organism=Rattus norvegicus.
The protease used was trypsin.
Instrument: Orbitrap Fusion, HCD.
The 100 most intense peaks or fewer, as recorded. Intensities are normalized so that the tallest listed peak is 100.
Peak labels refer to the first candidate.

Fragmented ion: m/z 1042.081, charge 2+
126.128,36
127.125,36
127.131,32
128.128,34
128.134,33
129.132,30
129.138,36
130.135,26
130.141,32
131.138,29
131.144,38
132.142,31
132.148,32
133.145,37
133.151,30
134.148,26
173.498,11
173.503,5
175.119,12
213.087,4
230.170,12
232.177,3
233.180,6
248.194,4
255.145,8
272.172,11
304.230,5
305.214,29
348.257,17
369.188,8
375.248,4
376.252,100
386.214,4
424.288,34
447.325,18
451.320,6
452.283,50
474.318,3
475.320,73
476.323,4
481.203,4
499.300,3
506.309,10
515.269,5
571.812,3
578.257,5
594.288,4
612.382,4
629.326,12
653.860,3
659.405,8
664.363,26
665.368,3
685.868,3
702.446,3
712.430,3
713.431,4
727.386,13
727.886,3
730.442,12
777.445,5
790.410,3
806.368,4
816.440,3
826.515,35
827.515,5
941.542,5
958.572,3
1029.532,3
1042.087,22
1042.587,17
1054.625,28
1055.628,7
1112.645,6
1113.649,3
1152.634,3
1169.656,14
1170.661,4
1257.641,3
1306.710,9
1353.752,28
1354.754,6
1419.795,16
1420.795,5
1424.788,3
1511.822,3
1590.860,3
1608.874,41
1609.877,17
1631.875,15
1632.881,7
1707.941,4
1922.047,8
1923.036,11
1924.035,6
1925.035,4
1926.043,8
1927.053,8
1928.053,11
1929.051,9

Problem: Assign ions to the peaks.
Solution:
- 175.119: y1 +R
- 272.172: y2 +P
- 386.214: y3 +N
- 499.300: y4 +L
- 612.382: y5 +L
- 713.431: y6 +T
- 826.515: y7 +L
- 941.542: y8 +D
- 1054.625: y9 +L
- 1169.656: y10 +D
- 1306.710: y11 +H
- 653.860: y11²⁺
- 1419.795: y12 +I
- 1631.875: y14 +PD
- 816.440: y14²⁺
- 452.283: b1 +(tmtpro)-F
- 664.363: b3 +PD
- 777.445: b4 +I
- 1029.532: b6 +HD
- 571.812: b7²⁺ +L
- 1257.641: b8 +D
- 629.326: b8²⁺
- 685.868: b9²⁺ +L
- 255.145: y2-NH3
- 369.188: y3-NH3
- 1152.634: y10-NH3
- 727.386: b10-H2O²⁺
- 424.288: a1
- 481.203: int. DIHD
- 578.257: int. PDIHD
- 305.214: cleaved tag
- 126.128: reporter
- 127.125: reporter
- 127.131: reporter
- 128.128: reporter
- 128.134: reporter
- 129.132: reporter
- 129.138: reporter
- 130.135: reporter
- 130.141: reporter
- 131.138: reporter
- 131.144: reporter
- 132.142: reporter
- 132.148: reporter
- 133.145: reporter
- 133.151: reporter
- 134.148: reporter
- 665.368: b3 iso1
- 727.886: b10-H2O²⁺ iso1
- 827.515: y7 iso1
- 1055.628: y9 iso1
- 1170.661: y10 iso1
- 1420.795: y12 iso1
- 1632.881: y14 iso1

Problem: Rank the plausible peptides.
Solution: (tmtpro)-FPDIHDLDLTLLNPR
Confidence: almost certain, 99%
Next best: -
Looks chimeric with: (tmtpro)-AVPSAPSGPGPLLEFALR (2+, m/z 1042.09): b2 475.320, y4 506.309, b4 659.405, b5 730.442, y8 958.572, y10 1112.645, y13 1353.752, y14 1424.788, y15 1511.822, y16 1608.874, y17 1707.941